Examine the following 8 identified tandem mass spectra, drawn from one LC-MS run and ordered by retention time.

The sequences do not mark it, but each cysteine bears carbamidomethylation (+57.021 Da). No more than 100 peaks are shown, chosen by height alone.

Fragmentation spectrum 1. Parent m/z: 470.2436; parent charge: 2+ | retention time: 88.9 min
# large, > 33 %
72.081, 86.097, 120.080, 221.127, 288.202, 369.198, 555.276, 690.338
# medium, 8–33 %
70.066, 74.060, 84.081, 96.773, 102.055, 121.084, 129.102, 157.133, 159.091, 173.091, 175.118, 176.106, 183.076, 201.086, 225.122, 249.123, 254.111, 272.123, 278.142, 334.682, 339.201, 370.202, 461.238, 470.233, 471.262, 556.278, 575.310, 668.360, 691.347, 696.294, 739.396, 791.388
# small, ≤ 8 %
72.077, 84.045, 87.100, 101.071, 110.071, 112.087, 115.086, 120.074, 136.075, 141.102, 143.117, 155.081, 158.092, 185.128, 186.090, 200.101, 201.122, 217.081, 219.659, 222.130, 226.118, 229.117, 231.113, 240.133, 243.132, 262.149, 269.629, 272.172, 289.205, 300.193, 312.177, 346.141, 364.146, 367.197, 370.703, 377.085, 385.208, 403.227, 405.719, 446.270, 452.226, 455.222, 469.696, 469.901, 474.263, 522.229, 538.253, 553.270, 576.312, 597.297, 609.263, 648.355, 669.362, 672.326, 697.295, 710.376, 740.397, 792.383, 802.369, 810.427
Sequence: EAALWGHR [high, 99%]
Calculated monoisotopic mass: 938.4722 Da
Share of listed intensity explained: 45%
Labelled peaks:
ion	m/z
Imm-E-H2O	84.045
Imm-L/I	86.097
Imm-L/I isotope	87.100
a1	102.055
Imm-H	110.071
Imm-R-NH3	112.087
int(AL-CO)	157.133
y1-NH3	158.092
Imm-W	159.091
a2	173.091
y1	175.118
b2-H2O	183.076
int(AL)	185.128
b2	201.086
b3-H2O	254.111
y4-NH3++	269.629
b3	272.123
y4++	278.142
y2	312.177
y5++	334.682
b4-H2O	367.197
y3	369.198
y3 isotope	370.202
b4	385.208
y7++	405.719
p-H2O++	461.238
y4-NH3	538.253
b5-H2O	553.270
y4	555.276
y4 isotope	556.278
y5	668.360
y5 isotope	669.362
y6	739.396
y6 isotope	740.397
y7	810.427
Looks chimeric with: FTDTADLR (2+, m/z 469.73): b2 249.123, y2 288.202, b3 364.146, y3 403.227, y4 474.263, y5 575.310, y6 690.338, y7 791.388

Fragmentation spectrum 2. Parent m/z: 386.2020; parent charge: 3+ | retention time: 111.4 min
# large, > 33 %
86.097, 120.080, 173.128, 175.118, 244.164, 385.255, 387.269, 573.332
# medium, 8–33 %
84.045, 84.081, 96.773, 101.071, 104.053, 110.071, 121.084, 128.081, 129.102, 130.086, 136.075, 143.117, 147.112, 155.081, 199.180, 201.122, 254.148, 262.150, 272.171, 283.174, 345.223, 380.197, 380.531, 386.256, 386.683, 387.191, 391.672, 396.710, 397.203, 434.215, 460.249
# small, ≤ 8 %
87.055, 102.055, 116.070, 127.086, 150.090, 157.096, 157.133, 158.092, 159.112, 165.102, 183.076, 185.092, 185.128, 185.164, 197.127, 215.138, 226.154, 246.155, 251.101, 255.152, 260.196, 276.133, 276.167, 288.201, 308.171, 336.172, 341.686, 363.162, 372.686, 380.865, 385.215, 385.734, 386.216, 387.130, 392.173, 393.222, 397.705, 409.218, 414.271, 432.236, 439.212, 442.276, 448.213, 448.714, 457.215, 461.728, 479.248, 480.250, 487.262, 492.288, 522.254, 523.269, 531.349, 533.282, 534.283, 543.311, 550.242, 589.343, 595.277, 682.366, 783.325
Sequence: QAFQMHGIPK [high, 99%]
Calculated monoisotopic mass: 1155.5859 Da
Share of listed intensity explained: 40%
Labelled peaks:
ion	m/z
Imm-Q-NH3	84.045
Imm-K-NH3	84.081
Imm-L/I	86.097
a1	101.071
Imm-M	104.053
Imm-H	110.071
Imm-F	120.080
Imm-F isotope	121.084
y1-H2O	129.102
y1-NH3	130.086
y1	147.112
b2-NH3	183.076
y2-H2O	226.154
y2	244.164
y5++	276.167
int(HGI)	308.171
y6++	341.686
b6-H2O++	363.162
p-H2O+++	380.197
p-H2O+++ isotope	380.531
p-H2O+++ 2nd isotope	380.865
b7-H2O++	391.672
b7-H2O++ isotope	392.173
y7-NH3++	397.203
y7-NH3++ isotope	397.705
y4	414.271
int(MHGI)	439.212
b8-H2O++	448.213
b8-H2O++ isotope	448.714
b8++	457.215
y8++	479.248
y6	682.366
b7-NH3	783.325

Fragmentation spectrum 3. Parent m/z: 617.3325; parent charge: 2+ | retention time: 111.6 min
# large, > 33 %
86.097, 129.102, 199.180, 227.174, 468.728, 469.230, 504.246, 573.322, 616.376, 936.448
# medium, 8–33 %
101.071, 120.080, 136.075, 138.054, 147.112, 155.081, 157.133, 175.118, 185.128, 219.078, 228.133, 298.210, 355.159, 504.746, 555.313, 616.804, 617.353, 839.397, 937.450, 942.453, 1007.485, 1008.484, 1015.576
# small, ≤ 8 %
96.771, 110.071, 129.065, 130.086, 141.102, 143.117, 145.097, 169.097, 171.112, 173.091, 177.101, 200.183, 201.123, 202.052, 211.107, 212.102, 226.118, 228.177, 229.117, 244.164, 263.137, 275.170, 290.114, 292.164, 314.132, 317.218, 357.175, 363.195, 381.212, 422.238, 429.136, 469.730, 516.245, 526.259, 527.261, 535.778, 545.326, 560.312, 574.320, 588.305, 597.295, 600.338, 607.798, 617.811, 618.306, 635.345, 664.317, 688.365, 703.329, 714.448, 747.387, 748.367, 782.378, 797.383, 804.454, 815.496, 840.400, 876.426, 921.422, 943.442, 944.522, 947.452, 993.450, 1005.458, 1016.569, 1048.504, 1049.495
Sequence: AM[Oxidation]AETGAVINIK [fairly high, 90%]
Calculated monoisotopic mass: 1232.6435 Da
Share of listed intensity explained: 15%
Labelled peaks:
ion	m/z
Imm-L/I	86.097
y1-H2O	129.102
y1-NH3	130.086
y1	147.112
b2-CH4SO	155.081
b2	219.078
b3-CH4SO	226.118
b3	290.114
b4-CH4SO	355.159
y7	714.448
y8	815.496
y10	1015.576

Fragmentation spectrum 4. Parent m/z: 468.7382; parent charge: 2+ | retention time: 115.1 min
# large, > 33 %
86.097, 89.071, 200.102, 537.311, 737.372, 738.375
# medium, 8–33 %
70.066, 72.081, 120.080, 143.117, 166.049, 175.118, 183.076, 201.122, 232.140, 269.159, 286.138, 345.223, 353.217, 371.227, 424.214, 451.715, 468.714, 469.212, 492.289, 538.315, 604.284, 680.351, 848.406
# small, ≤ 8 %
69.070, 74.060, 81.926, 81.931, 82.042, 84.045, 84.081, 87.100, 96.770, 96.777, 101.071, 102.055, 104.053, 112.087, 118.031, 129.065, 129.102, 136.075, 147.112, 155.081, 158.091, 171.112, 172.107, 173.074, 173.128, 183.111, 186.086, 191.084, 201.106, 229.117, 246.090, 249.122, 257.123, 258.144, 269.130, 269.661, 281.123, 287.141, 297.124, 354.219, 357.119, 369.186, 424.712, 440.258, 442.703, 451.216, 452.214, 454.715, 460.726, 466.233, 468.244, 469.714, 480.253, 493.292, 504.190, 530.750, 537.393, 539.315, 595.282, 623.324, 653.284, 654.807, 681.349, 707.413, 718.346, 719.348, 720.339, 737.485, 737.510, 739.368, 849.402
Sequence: AQGGMFLGR [high, 99%]
Calculated monoisotopic mass: 935.4647 Da
Share of listed intensity explained: 46%
Labelled peaks:
ion	m/z
Imm-Q-NH3	84.045
Imm-L/I	86.097
Imm-L/I isotope	87.100
Imm-Q	101.071
Imm-M	104.053
Imm-R-NH3	112.087
Imm-F	120.080
int(LG-CO)	143.117
y1-NH3	158.091
int(LG)	171.112
a2	172.107
y1	175.118
b2-NH3	183.076
int(QG)	186.086
b2	200.102
b2 isotope	201.106
y2	232.140
int(GGM)	246.090
b3	257.123
y3	345.223
y7++	369.186
y4	492.289
y4 isotope	493.292
y5	623.324
y6	680.351
y6 isotope	681.349
y7-NH3	720.339
y7	737.372
y7 isotope	738.375
y8-NH3	848.406

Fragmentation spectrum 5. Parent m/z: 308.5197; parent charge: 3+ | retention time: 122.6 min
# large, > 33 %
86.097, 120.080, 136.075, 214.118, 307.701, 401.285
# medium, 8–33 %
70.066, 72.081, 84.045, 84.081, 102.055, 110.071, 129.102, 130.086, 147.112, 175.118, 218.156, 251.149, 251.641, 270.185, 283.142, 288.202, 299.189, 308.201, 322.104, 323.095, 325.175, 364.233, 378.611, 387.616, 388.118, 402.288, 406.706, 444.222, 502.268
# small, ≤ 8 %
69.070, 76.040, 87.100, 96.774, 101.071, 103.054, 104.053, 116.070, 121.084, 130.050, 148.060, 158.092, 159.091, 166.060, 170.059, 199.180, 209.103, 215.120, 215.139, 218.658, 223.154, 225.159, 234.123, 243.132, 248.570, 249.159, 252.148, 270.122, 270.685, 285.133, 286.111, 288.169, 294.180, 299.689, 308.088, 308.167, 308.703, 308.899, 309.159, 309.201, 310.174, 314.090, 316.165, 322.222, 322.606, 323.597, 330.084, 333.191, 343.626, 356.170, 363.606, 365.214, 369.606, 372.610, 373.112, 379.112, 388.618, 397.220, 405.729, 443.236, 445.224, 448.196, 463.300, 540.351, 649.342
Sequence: LHLVQWK [high, 99%]
Calculated monoisotopic mass: 922.5389 Da
Share of listed intensity explained: 33%
Labelled peaks:
ion	m/z
Imm-V	72.081
Imm-Q-NH3	84.045
Imm-K-NH3	84.081
Imm-L/I	86.097
Imm-L/I isotope	87.100
Imm-Q	101.071
Imm-H	110.071
y1-H2O	129.102
y1-NH3	130.086
y1	147.112
Imm-W	159.091
a2	223.154
b2	251.149
y2-NH3	316.165
y2	333.191
b3	364.233
y6-NH3++	397.220
y6++	405.729
y3-H2O	443.236
y3-NH3	444.222
y3-NH3 isotope	445.224
b4	463.300

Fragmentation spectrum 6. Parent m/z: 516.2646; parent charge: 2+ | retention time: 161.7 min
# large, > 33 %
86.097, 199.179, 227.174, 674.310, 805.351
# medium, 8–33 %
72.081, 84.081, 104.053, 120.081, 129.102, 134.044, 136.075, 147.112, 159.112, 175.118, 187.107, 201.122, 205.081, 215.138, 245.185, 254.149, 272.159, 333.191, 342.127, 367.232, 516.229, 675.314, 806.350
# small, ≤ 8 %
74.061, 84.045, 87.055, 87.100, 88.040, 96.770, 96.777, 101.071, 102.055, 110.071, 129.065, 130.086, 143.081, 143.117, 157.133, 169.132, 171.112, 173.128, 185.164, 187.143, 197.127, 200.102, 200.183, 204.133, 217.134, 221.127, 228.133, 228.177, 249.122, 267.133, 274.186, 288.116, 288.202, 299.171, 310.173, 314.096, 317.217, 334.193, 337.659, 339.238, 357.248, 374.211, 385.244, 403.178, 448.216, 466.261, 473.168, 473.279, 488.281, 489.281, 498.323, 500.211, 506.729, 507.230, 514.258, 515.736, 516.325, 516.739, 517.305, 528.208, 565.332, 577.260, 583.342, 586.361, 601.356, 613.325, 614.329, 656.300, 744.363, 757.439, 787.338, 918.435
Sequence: LLMPEDWK [high, 99%]
Calculated monoisotopic mass: 1030.5158 Da
Share of listed intensity explained: 54%
Labelled peaks:
ion	m/z
Imm-E-H2O	84.045
Imm-K-NH3	84.081
Imm-L/I	86.097
Imm-L/I isotope	87.100
Imm-D	88.040
Imm-E	102.055
Imm-M	104.053
y1-H2O	129.102
y1-NH3	130.086
y1	147.112
a2	199.179
a2 isotope	200.183
b2	227.174
b2 isotope	228.177
y2	333.191
y2 isotope	334.193
y5++	337.659
int(PED)	342.127
y6++	403.178
y3	448.216
int(MPED)	473.168
int(PEDW)	528.208
y4	577.260
y5-H2O	656.300
y5	674.310
y5 isotope	675.314
y6-H2O	787.338
y6	805.351
y6 isotope	806.350
y7	918.435

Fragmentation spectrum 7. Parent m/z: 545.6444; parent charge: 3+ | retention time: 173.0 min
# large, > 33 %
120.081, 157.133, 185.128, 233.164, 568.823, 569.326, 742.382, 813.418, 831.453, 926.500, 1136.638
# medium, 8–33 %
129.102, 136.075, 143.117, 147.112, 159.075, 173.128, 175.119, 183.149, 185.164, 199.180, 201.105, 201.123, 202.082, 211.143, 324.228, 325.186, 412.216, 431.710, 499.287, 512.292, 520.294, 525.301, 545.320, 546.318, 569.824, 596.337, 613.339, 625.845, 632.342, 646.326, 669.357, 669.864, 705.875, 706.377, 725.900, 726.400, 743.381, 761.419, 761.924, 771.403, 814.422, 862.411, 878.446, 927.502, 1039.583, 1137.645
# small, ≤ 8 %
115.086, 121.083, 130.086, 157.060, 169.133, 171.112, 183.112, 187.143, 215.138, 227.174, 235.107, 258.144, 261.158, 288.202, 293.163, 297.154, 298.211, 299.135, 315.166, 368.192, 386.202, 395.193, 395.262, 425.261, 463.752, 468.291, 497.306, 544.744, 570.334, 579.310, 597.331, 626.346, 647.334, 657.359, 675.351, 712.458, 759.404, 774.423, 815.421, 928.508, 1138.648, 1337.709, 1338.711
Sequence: IAISNPLLAETSHLR [high, 99%]
Calculated monoisotopic mass: 1633.9152 Da
Share of listed intensity explained: 64%
Labelled peaks:
ion	m/z
a2	157.133
int(IS-CO)	173.128
y1	175.119
int(IS-H2O)	183.112
int(PL-CO)	183.149
b2	185.128
int(LL-CO)	199.180
int(IS)	201.123
int(SN)	202.082
int(PL)	211.143
int(LL)	227.174
y2	288.202
int(ISN-H2O)	297.154
b3	298.211
int(SNP)	299.135
int(ISN)	315.166
int(PLL)	324.228
int(NPL)	325.186
int(AISN)	386.202
int(PLLA)	395.262
int(ISNP)	412.216
y3	425.261
y8++	463.752
b5	499.287
y4	512.292
y9++	520.294
y10++	568.823
y10++ isotope	569.326
y10++ 2nd isotope	569.824
b6-NH3	579.310
b6	596.337
y5	613.339
y11++	625.845
y11++ isotope	626.346
y12++	669.357
y12++ isotope	669.864
y13++	725.900
y13++ isotope	726.400
y6	742.382
y6 isotope	743.381
y14++	761.419
y14++ isotope	761.924
y7	813.418
y7 isotope	814.422
y7 2nd isotope	815.421
y8	926.500
y8 isotope	927.502
y8 2nd isotope	928.508
y9	1039.583
y10	1136.638
y10 isotope	1137.645
y10 2nd isotope	1138.648
y12	1337.709
y12 isotope	1338.711

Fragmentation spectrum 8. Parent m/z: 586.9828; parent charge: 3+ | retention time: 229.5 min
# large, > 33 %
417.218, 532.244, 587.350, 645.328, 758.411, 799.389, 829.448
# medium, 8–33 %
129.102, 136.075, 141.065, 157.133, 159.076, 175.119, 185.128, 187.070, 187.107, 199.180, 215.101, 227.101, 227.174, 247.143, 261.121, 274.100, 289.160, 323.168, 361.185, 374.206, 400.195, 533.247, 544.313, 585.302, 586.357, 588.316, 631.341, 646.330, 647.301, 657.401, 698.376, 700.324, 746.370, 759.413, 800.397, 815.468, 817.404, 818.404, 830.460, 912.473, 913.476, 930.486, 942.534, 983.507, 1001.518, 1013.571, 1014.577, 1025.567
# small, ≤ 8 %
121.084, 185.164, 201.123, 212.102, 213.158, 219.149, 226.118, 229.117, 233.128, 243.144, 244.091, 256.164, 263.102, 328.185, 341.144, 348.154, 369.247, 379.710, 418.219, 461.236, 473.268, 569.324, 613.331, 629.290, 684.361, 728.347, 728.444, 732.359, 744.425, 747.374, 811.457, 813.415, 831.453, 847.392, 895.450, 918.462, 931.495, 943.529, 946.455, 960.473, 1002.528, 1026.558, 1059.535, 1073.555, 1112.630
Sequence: ADSPYLVALALIDQGGR [high, 99%]
Calculated monoisotopic mass: 1757.9312 Da
Share of listed intensity explained: 69%
Labelled peaks:
ion	m/z
Imm-Y	136.075
int(AL-CO)	157.133
a2	159.076
y1	175.119
int(AL)	185.128
int(LV-CO)	185.164
b2	187.070
int(LI-CO)	199.180
int(ID-CO)	201.123
int(LV)	213.158
int(LI)	227.174
int(ID)	229.117
int(PY-CO)	233.128
int(DQ)	244.091
int(ALA)	256.164
int(PY)	261.121
b3	274.100
y3	289.160
y6++	323.168
int(SPY)	348.154
int(ALAL)	369.247
int(PYL)	374.206
y7++	379.710
y4-NH3	400.195
y4	417.218
y4 isotope	418.219
int(SPYL)	461.236
y5	532.244
y5 isotope	533.247
int(PYLVA)	544.313
b6-H2O	629.290
y6	645.328
y6 isotope	646.330
b6	647.301
b7	746.370
b7 isotope	747.374
y7	758.411
y7 isotope	759.413
b8-H2O	799.389
b8-H2O isotope	800.397
b8	817.404
b8 isotope	818.404
y8	829.448
b9-H2O	912.473
b9-H2O isotope	913.476
b9	930.486
b9 isotope	931.495
y9	942.534
y9 isotope	943.529
b10-H2O	983.507
b10	1001.518
b10 isotope	1002.528
y10	1013.571
y10 isotope	1014.577
y11	1112.630

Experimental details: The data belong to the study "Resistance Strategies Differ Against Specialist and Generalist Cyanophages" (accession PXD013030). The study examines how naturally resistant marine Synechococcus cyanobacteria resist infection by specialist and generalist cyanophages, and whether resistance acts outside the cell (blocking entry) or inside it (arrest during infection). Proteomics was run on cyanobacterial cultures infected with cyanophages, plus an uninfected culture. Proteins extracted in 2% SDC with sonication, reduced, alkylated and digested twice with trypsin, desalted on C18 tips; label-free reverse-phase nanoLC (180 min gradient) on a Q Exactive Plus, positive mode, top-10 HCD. Sample details: organism: Synechococcus; treatment: cyanophage infection. Protein cleavage by trypsin. Fragmentation = HCD.